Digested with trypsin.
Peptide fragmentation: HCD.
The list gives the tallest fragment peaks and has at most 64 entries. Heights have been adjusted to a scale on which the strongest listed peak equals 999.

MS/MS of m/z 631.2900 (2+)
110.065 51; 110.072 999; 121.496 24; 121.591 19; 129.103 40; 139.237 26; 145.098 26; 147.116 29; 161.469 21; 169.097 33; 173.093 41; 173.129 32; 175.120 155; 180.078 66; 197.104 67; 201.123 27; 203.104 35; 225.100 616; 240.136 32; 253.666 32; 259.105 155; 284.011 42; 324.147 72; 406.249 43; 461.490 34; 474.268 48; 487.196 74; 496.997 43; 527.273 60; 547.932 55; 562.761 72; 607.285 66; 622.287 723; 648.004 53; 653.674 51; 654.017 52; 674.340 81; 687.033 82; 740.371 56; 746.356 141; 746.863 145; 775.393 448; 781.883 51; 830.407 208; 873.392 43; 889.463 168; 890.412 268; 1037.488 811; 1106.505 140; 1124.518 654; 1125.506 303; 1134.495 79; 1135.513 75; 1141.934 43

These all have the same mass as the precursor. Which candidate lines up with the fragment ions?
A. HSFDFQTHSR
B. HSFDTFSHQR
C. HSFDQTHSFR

Pick B, HSFDTFSHQR. The b and y ions that match come to 8 for A, 10 for B and 8 for C.

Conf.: 0.90
Annotated peaks: Imm-H at 110.072, y1 at 175.120, a2 at 197.104, b2 at 225.100, b4 at 487.196, y4 at 527.273, y9^2+ at 562.761, parent-18^2+ at 622.287, y5 at 674.340, y6 at 775.393, y7-17 at 873.392, y7 at 890.412, y8 at 1037.488, y9-18 at 1106.505, y9 at 1124.518